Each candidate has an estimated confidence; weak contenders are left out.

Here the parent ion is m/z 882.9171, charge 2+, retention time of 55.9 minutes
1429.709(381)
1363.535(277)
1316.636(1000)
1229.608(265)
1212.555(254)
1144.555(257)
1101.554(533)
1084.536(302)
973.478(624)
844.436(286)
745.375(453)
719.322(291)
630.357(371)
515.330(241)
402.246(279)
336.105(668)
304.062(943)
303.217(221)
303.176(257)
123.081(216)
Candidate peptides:
* MGM(ox)ISQQEVDDIVQR (confidence 50%)
* M(ox)GMISQQEVDDIVQR (confidence 50%)
Too few site-determining ions to place the modification firmly.
Protein match: L-lactate dehydrogenase (MDH, A0A125YSM5); Location: 395-409; Organism: Toxoplasma gondii; Precursor neutral mass: 1763.820 Da
Fragment ions for the first candidate:
1429.709(381) y12
1363.535(277) unassigned
1316.636(1000) y11
1229.608(265) y10
1212.555(254) unassigned
1144.555(257) unassigned
1101.554(533) y9
1084.536(302) y9-NH3
973.478(624) y8
844.436(286) y7
745.375(453) y6
719.322(291) unassigned
630.357(371) y5
515.330(241) y4
402.246(279) y3
336.105(668) b3
304.062(943) unassigned
303.217(221) unassigned
303.176(257) y2
123.081(216) unassigned

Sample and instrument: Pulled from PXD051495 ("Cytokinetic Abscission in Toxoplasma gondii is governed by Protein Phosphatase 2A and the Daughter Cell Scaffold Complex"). Organism: Toxoplasma gondii. The study characterizes a predicted protein phosphatase 2A complex (PP2A-2) and Daughter Cell Scaffold proteins needed for cytokinetic abscission in Toxoplasma gondii tachyzoites. Co-immunoprecipitation of epitope-tagged PP2A-A2 (myc) and PP2A-C2 (Ty) from conditional knockdown strains, with the parental DiCre strain as control, was analysed by mass spectrometry to find interacting partners, in one biological replicate; the soluble input fraction was also analysed. Protein digestion was performed with trypsin. Run on Q Exactive HF.